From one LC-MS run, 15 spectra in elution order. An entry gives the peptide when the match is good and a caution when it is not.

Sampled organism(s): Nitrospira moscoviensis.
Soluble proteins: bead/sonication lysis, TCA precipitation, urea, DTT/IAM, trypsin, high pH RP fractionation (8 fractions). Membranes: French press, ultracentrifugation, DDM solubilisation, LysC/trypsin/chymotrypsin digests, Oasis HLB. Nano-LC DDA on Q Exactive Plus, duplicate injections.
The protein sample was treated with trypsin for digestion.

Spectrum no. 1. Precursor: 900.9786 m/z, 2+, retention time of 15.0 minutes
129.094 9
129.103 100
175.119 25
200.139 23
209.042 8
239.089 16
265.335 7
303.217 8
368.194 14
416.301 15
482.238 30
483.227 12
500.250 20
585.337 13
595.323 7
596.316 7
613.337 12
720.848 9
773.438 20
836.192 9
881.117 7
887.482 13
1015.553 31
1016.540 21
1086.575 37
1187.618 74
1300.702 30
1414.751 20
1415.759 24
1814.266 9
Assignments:
| m/z | ion |
|---|---|
| 175.12 | y1 |
| 303.22 | y2 |
| 416.30 | y3 |
| 773.44 | y6 |
| 887.48 | y7 |
| 1015.55 | y9 |
| 1086.58 | y10 |
| 1187.62 | y11 |
| 1300.70 | y12 |
| 1414.75 | y13 |
| 500.25 | b5 |
| 613.34 | b6 |
| 368.19 | b4-H2O |
| 482.24 | b5-H2O |
| 483.23 | b5-NH3 |
| 595.32 | b6-H2O |
| 596.32 | b6-NH3 |
| 585.34 | a6 |
| 200.14 | AK internal |
| 1415.76 | y13 isotope |
Interpretation: EGAKNITAGANPMEIKR selected as M+1
Estimated confidence: near certain

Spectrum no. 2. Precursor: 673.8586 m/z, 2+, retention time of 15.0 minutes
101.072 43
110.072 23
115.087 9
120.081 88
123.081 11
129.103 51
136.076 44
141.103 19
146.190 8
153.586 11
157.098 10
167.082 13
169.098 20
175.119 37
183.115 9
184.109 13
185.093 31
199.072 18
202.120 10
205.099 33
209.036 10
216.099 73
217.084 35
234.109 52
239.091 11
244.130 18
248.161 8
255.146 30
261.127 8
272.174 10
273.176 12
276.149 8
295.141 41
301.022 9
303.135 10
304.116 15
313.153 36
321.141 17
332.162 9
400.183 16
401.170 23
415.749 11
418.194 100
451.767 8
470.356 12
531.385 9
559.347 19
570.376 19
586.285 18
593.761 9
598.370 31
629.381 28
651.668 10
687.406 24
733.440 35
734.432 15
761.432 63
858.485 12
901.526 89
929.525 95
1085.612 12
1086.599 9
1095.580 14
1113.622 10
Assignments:
| m/z | ion |
|---|---|
| 234.11 | y2 |
| 321.14 | y3 |
| 418.19 | y4 |
| 586.29 | y6 |
| 598.37 | b5 |
| 761.43 | b6 |
| 858.49 | b7 |
| 929.53 | b8 |
| 216.10 | y2-H2O |
| 217.08 | y2-NH3 |
| 303.14 | y3-H2O |
| 304.12 | y3-NH3 |
| 400.18 | y4-H2O |
| 401.17 | y4-NH3 |
| 570.38 | a5 |
| 733.44 | a6 |
| 901.53 | a8 |
| 295.14 | PSQ-H2O internal |
| 313.15 | PSQ internal |
| 332.16 | YPA internal |
| 101.07 | Imm-Q |
| 136.08 | Imm-Y |
Interpretation: RK[Formyl]VSVYPAPSQS
Estimated confidence: likely
Other possibilities: [Formyl]-RKVSVYPAPSQS (long shot)

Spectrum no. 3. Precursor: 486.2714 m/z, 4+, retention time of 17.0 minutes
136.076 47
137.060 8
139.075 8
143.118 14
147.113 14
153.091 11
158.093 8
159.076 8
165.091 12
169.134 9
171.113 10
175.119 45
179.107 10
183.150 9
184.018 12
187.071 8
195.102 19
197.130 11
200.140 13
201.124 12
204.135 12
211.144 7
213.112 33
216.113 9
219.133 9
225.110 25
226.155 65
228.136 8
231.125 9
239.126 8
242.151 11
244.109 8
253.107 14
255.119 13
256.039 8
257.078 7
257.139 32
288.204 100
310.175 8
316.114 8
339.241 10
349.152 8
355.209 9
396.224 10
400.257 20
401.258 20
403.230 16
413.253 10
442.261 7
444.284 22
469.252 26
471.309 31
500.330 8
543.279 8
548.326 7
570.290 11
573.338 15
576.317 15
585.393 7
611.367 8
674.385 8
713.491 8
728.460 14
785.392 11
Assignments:
| m/z | ion |
|---|---|
| 175.12 | y1 |
| 288.20 | y2 |
| 403.23 | y3 |
| 573.34 | y5 |
| 674.39 | y6 |
| 413.25 | b4 |
| 576.32 | b5 |
| 158.09 | y1-NH3 |
| 211.14 | b2-NH3 |
| 396.22 | b4-NH3 |
| 339.24 | LPK internal |
| 349.15 | NAY internal |
| 136.08 | Imm-Y |
Interpretation: KVNAYLPKHDTTGLDIR selected as M+1
Estimated confidence: very likely

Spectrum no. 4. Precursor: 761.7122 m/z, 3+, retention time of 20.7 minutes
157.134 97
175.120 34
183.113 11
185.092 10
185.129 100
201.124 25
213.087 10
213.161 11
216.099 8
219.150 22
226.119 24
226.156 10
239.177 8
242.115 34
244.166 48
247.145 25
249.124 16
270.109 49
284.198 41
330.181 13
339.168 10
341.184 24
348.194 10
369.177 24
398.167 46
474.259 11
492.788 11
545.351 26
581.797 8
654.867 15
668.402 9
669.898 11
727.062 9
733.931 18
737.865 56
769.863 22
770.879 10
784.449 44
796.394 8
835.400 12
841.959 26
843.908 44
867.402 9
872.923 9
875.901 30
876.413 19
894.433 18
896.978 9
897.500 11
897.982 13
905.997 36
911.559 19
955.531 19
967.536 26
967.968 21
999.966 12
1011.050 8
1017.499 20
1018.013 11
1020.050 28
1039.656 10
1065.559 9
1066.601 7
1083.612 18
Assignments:
| m/z | ion |
|---|---|
| 175.12 | y1 |
| 545.35 | y4 |
| 769.86 | y14(2+) |
| 875.90 | y16(2+) |
| 999.97 | y18(2+) |
| 185.13 | b2 |
| 284.20 | b3 |
| 1017.50 | y9-NH3 |
| 737.87 | y14-CH4SO(2+) |
| 843.91 | y16-CH4SO(2+) |
| 967.97 | y18-CH4SO(2+) |
| 157.13 | a2 |
| 270.11 | PDG internal |
| 330.18 | VFT-H2O internal |
| 348.19 | VFT internal |
| 398.17 | PDGQ internal |
Interpretation: AIVFTPDGQTM[Oxidation]ATGSEDRTIR selected as M+1
Estimated confidence: very likely

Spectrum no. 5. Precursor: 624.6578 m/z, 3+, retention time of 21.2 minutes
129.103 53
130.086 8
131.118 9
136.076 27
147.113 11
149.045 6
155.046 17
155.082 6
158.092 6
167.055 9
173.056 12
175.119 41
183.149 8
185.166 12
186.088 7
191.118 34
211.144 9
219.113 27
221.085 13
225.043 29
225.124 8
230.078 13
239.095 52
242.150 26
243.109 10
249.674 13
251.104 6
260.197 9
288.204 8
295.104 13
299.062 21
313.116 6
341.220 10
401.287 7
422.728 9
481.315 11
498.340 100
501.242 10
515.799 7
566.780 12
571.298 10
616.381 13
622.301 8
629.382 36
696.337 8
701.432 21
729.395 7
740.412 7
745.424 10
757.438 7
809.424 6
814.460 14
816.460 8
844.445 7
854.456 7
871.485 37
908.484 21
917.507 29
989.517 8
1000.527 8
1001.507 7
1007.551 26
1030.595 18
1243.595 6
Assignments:
| m/z | ion |
|---|---|
| 175.12 | y1 |
| 288.20 | y2 |
| 401.29 | y3 |
| 498.34 | y4 |
| 249.67 | y4(2+) |
| 629.38 | y5 |
| 757.44 | y6 |
| 814.46 | y7 |
| 871.49 | y8 |
| 1000.53 | y9 |
| 729.40 | y13(2+) |
| 173.06 | b2 |
| 230.08 | b3 |
| 571.30 | b6 |
| 501.24 | b10(2+) |
| 1243.60 | b13 |
| 622.30 | b13(2+) |
| 158.09 | y1-NH3 |
| 481.32 | y4-NH3 |
| 740.41 | y6-NH3 |
| 854.46 | y8-NH3 |
| 155.05 | b2-H2O |
| 243.11 | GGQ internal |
Interpretation: [Formyl]-SGGGKRPGFEGGQMPLIR
Estimated confidence: very likely
Mass error: +2.3 ppm

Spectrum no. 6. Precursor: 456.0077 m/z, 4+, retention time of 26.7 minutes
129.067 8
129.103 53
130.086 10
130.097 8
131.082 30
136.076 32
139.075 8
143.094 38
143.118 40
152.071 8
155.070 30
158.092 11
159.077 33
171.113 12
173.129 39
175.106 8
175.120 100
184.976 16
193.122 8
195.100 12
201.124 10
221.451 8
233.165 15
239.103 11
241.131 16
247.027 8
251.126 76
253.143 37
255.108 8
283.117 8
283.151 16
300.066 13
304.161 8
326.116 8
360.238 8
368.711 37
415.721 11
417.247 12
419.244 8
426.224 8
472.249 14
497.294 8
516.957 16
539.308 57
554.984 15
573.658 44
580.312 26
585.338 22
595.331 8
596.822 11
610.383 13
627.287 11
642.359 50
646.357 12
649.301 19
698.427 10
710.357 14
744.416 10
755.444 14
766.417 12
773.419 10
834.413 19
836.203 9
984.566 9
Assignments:
| m/z | ion |
|---|---|
| 175.12 | y1 |
| 304.16 | y2 |
| 417.25 | y3 |
| 580.31 | y4 |
| 368.71 | y5(2+) |
| 426.22 | y6(2+) |
| 539.31 | y8(2+) |
| 596.82 | y9(2+) |
| 646.36 | y10(2+) |
| 516.96 | y12(3+) |
| 573.66 | y14(3+) |
| 159.08 | b2 |
| 158.09 | y1-NH3 |
| 834.41 | y6-NH3 |
| 766.42 | y12-NH3(2+) |
| 131.08 | a2 |
| 136.08 | Imm-Y |
Interpretation: TGLTRVDILDRYIER selected as M+1
Estimated confidence: near certain

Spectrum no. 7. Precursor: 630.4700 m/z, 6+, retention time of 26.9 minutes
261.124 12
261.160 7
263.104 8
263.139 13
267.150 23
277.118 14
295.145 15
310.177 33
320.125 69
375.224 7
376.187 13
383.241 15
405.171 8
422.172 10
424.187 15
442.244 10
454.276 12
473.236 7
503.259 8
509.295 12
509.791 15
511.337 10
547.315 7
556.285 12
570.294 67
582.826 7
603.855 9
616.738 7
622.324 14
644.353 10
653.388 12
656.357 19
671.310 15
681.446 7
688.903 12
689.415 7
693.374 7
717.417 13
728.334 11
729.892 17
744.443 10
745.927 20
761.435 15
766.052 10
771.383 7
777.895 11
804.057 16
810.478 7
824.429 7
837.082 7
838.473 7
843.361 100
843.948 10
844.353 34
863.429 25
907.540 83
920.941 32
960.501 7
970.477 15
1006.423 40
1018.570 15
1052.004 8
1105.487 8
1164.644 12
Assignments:
| m/z | ion |
|---|---|
| 310.18 | y2 |
| 473.24 | y3 |
| 570.29 | y4 |
| 804.06 | y20(3+) |
| 837.08 | y21(3+) |
| 442.24 | b4 |
| 556.29 | b5 |
| 671.31 | b6 |
| 728.33 | b7 |
| 843.36 | b8 |
| 1006.42 | b9 |
| 1105.49 | b10 |
| 771.38 | y12-H2O(2+) |
| 424.19 | PYY internal |
Interpretation: DRGINDGDYVYVDGNPVDRPYRGWKPSDPYYK selected as M+1
Estimated confidence: likely
Other possibilities: DRGINDGDYVYVDGN[Deamidated]PVDRPYRGWKPSDPYYK (long shot)

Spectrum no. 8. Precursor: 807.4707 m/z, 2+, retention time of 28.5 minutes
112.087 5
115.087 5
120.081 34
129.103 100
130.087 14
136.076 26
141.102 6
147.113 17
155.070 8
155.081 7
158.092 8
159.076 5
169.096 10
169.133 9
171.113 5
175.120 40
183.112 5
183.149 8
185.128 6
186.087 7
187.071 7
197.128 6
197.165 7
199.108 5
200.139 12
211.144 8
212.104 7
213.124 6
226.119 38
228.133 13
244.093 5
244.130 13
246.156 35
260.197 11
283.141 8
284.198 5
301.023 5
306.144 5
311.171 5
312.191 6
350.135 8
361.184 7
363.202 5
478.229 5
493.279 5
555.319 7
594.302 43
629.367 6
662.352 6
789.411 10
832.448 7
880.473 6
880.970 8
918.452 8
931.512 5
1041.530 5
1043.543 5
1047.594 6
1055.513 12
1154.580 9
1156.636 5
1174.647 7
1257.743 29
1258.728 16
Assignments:
| m/z | ion |
|---|---|
| 147.11 | y1 |
| 260.20 | y2 |
| 1174.65 | y10 |
| 213.12 | b2 |
| 312.19 | b3 |
| 555.32 | b5 |
| 129.10 | y1-H2O |
| 130.09 | y1-NH3 |
| 1156.64 | y10-H2O |
| 185.13 | a2 |
| 284.20 | a3 |
Interpretation: [Formyl]-LAVKDKALMDQIIK
Estimated confidence: toss-up

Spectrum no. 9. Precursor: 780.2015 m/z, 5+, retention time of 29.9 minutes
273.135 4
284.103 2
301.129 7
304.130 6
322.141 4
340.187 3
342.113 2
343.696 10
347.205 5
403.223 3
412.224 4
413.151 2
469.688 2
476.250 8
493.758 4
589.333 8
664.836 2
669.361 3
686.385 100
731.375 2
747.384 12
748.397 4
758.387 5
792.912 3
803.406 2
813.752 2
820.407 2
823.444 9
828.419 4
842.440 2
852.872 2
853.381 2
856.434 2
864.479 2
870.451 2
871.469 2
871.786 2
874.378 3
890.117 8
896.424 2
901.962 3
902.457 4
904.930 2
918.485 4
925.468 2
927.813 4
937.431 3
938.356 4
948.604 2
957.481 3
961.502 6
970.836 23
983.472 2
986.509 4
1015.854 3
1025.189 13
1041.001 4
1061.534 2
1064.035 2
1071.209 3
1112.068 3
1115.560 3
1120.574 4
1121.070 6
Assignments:
| m/z | ion |
|---|---|
| 347.21 | y3 |
| 476.25 | y4 |
| 589.33 | y5 |
| 686.39 | y6 |
| 343.70 | y6(2+) |
| 823.44 | y7 |
| 412.22 | y7(2+) |
| 986.51 | y8 |
| 493.76 | y8(2+) |
| 1115.56 | y9 |
| 322.14 | b3 |
| 957.48 | b9 |
| 664.84 | b12(2+) |
| 1120.57 | b19(2+) |
| 747.38 | b19(3+) |
| 813.75 | b21(3+) |
| 890.12 | b24(3+) |
| 927.81 | b25(3+) |
| 970.84 | b26(3+) |
| 1025.19 | b27(3+) |
| 669.36 | y6-NH3 |
| 403.22 | y7-H2O(2+) |
| 820.41 | y15-NH3(2+) |
| 304.13 | b3-H2O |
| 1112.07 | b19-NH3(2+) |
| 273.14 | YH-CO internal |
| 301.13 | YH internal |
| 340.19 | PIE internal |
| 1121.07 | b19(2+) isotope |
Interpretation: AYSVPGRPENTRLPRWPFDQATAGLEYHPIETAR selected as M+1
Estimated confidence: very likely

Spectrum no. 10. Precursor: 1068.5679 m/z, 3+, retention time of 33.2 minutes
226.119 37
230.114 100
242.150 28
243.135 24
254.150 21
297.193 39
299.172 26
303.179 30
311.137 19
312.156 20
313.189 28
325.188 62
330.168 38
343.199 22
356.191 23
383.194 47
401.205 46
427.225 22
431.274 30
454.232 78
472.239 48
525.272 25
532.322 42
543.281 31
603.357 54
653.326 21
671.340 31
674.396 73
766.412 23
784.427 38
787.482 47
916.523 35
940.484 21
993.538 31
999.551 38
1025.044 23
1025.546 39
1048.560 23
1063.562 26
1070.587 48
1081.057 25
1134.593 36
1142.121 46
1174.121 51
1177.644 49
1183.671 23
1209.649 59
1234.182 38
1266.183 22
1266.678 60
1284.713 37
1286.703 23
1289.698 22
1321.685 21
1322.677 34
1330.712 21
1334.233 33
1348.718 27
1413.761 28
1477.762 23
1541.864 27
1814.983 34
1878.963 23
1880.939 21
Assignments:
| m/z | ion |
|---|---|
| 303.18 | y2 |
| 431.27 | y3 |
| 532.32 | y4 |
| 603.36 | y5 |
| 674.40 | y6 |
| 787.48 | y7 |
| 916.52 | y8 |
| 1063.56 | y9 |
| 1134.59 | y10 |
| 1348.72 | y12 |
| 1477.76 | y13 |
| 1878.96 | y17 |
| 1025.04 | y19(2+) |
| 1174.12 | y22(2+) |
| 1209.65 | y23(2+) |
| 1266.18 | y24(2+) |
| 230.11 | b3 |
| 343.20 | b4 |
| 472.24 | b5 |
| 543.28 | b6 |
| 671.34 | b7 |
| 784.43 | b8 |
| 1330.71 | y12-H2O |
| 1541.86 | y14-CH4SO |
| 1142.12 | y22-CH4SO(2+) |
| 1177.64 | y23-CH4SO(2+) |
| 1234.18 | y24-CH4SO(2+) |
| 1321.69 | y25-NH3(2+) |
| 325.19 | b4-H2O |
| 454.23 | b5-H2O |
| 525.27 | b6-H2O |
| 653.33 | b7-H2O |
| 766.41 | b8-H2O |
| 242.15 | QL internal |
| 243.14 | LE internal |
| 299.17 | GLQ internal |
| 312.16 | SLE-H2O internal |
| 313.19 | AQL internal |
| 330.17 | SLE internal |
| 356.19 | GLQG internal |
| 401.21 | ASLE internal |
| 1025.55 | y19(2+) isotope |
| 1266.68 | y24(2+) isotope |
Interpretation: AASLEAQLAGLQGISGEKETLAM[Oxidation]ELAATKQR selected as M+2
Estimated confidence: near certain

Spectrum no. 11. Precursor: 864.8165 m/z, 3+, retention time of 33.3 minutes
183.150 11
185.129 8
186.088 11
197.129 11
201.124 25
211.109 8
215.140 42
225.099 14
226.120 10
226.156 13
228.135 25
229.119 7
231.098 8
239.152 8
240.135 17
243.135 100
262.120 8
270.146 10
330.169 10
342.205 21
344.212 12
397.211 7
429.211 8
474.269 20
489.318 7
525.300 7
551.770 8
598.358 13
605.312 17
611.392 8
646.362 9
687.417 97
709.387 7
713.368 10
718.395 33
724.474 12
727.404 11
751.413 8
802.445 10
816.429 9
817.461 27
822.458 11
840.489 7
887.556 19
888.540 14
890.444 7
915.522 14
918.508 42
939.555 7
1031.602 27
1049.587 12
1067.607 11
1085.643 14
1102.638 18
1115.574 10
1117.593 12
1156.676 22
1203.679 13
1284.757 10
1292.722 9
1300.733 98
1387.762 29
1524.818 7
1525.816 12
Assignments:
| m/z | ion |
|---|---|
| 474.27 | y4 |
| 605.31 | y5 |
| 718.40 | y6 |
| 817.46 | y7 |
| 918.51 | y8 |
| 1031.60 | y9 |
| 1102.64 | y10 |
| 1203.68 | y11 |
| 1300.73 | y12 |
| 1387.76 | y13 |
| 1524.82 | y14 |
| 243.14 | b2 |
| 342.21 | b3 |
| 598.36 | b5 |
| 727.40 | b6 |
| 840.49 | b7 |
| 939.56 | b8 |
| 1067.61 | b9 |
| 646.36 | b11(2+) |
| 709.39 | b6-H2O |
| 1049.59 | b9-H2O |
| 525.30 | b9-H2O(2+) |
| 215.14 | a2 |
| 185.13 | AL internal |
| 201.12 | TV internal |
| 211.11 | EV-H2O internal |
| 225.10 | HS internal |
| 228.14 | VQ internal |
| 229.12 | EV internal |
| 270.15 | PTA internal |
| 1525.82 | y14 isotope |
Interpretation: IEVQKEIVQHSPTALTVIMGLER selected as M+1
Estimated confidence: near certain

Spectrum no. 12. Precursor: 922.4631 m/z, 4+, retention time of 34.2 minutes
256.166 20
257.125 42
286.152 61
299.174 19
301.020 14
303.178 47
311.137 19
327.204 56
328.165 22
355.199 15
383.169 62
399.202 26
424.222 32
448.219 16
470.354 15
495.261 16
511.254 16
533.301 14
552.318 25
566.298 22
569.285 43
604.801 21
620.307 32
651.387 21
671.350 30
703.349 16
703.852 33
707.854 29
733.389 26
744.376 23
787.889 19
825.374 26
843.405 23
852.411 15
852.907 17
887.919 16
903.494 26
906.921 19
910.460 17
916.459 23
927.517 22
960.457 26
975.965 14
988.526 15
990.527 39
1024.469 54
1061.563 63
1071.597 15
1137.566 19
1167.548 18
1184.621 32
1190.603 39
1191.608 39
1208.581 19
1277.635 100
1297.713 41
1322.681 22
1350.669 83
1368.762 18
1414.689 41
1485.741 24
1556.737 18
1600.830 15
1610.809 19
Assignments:
| m/z | ion |
|---|---|
| 424.22 | y3 |
| 552.32 | y4 |
| 651.39 | y5 |
| 927.52 | y7 |
| 1184.62 | y10 |
| 1297.71 | y11 |
| 1368.76 | y12 |
| 327.20 | b3 |
| 1190.60 | b12 |
| 1277.64 | b13 |
| 988.53 | b10-H2O |
| 495.26 | b10-NH3(2+) |
| 299.17 | NLA internal |
| 1191.61 | b12 isotope |
Interpretation: LVNLATAEGHPSSVM[Oxidation]DMSFANQALGAEYIVKNYK selected as M+2
Estimated confidence: toss-up
Other possibilities: LVNLATAEGHPSSVMDM[Oxidation]SFANQALGAEYIVKNYK selected as M+2 (toss-up)

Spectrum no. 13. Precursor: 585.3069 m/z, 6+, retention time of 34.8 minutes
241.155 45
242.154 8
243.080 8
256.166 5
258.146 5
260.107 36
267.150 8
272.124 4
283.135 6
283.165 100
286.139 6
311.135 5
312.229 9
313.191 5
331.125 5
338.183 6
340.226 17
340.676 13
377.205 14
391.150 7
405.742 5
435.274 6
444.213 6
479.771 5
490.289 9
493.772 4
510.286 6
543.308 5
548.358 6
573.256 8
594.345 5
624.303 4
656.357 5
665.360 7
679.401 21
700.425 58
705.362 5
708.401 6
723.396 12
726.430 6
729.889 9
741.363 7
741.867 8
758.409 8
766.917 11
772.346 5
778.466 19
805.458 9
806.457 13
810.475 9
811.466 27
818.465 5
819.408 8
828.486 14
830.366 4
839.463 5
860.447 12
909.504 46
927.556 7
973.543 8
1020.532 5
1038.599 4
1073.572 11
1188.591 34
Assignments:
| m/z | ion |
|---|---|
| 723.40 | y5 |
| 860.45 | y6 |
| 973.54 | y7 |
| 766.92 | y12(2+) |
| 493.77 | b9(2+) |
| 543.31 | b10(2+) |
| 656.36 | y10-NH3(2+) |
| 729.89 | y11-NH3(2+) |
| 758.41 | y12-NH3(2+) |
Interpretation: FGDKPKDVVVMAGDGGTADIGFQQVLHSWFRK selected as M+1
Estimated confidence: toss-up

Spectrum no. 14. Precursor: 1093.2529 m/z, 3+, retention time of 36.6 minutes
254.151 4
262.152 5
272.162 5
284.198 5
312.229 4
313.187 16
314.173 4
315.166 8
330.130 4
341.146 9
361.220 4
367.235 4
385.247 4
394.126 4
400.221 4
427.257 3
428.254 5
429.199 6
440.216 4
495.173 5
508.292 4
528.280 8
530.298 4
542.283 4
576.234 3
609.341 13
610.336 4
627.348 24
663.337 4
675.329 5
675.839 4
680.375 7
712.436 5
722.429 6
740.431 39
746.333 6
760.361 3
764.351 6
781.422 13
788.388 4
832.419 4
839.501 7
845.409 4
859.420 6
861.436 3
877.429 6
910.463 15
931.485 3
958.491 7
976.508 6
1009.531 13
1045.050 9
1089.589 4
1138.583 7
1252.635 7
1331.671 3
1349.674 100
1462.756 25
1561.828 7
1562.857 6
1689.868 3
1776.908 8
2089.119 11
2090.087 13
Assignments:
| m/z | ion |
|---|---|
| 262.15 | y2 |
| 361.22 | y3 |
| 508.29 | y4 |
| 609.34 | y5 |
| 680.38 | y6 |
| 781.42 | y7 |
| 910.46 | y8 |
| 1009.53 | y9 |
| 1138.58 | y10 |
| 1252.64 | y11 |
| 1349.67 | y12 |
| 675.33 | y12(2+) |
| 1462.76 | y13 |
| 1561.83 | y14 |
| 1689.87 | y15 |
| 1776.91 | y16 |
| 2089.12 | y19 |
| 1045.05 | y19(2+) |
| 284.20 | b3 |
| 385.25 | b4 |
| 663.34 | b6 |
| 877.43 | b8 |
| 976.51 | b9 |
| 1089.59 | b10 |
| 1331.67 | y12-H2O |
| 367.24 | b4-H2O |
| 530.30 | b5-H2O |
| 760.36 | b7-H2O |
| 859.42 | b8-H2O |
| 958.49 | b9-H2O |
| 254.15 | GLT-H2O internal |
| 272.16 | GLT internal |
| 312.23 | VVL internal |
| 313.19 | PSK internal |
| 314.17 | DVV internal |
| 315.17 | SQV internal |
| 330.13 | DDV internal |
| 341.15 | PNE internal |
| 394.13 | YDD internal |
| 400.22 | PSKS internal |
| 427.26 | DVVL internal |
| 428.25 | SQVL internal |
| 429.20 | DDVV internal |
| 440.22 | PNEV internal |
| 495.17 | TYDD internal |
| 528.28 | PSKSQ internal |
| 627.35 | PSKSQV internal |
Interpretation: LGLTYDDVVLVPSKSQVLPNEVETATFVSR selected as M+1
Estimated confidence: near certain

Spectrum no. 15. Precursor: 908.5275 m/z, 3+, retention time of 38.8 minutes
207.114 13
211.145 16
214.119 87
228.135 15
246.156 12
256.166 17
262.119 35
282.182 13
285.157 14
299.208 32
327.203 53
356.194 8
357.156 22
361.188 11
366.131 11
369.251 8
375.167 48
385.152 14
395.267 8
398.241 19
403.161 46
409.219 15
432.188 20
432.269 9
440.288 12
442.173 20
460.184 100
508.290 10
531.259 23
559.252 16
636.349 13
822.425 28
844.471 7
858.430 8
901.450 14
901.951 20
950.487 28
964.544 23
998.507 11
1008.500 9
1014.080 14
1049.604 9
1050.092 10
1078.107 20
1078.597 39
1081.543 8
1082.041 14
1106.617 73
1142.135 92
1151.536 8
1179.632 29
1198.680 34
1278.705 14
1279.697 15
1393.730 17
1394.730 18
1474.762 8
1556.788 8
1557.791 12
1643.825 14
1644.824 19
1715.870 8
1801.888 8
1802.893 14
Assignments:
| m/z | ion |
|---|---|
| 432.27 | y3 |
| 964.54 | y19(2+) |
| 1014.08 | y20(2+) |
| 1049.60 | y21(2+) |
| 1078.11 | y22(2+) |
| 1106.62 | y23(2+) |
| 1142.14 | y24(2+) |
| 1198.68 | y25(2+) |
| 214.12 | b3 |
| 327.20 | b4 |
| 440.29 | b5 |
| 901.45 | y8-NH3 |
| 998.51 | y9-NH3 |
| 299.21 | a4 |
| 228.14 | GAV internal |
| 256.17 | AAL internal |
| 285.16 | GGAV internal |
| 369.25 | AALI internal |
Interpretation: AAALIAGGAVIGAGLGLLFAPQTGAETRR selected as M+1
Estimated confidence: very likely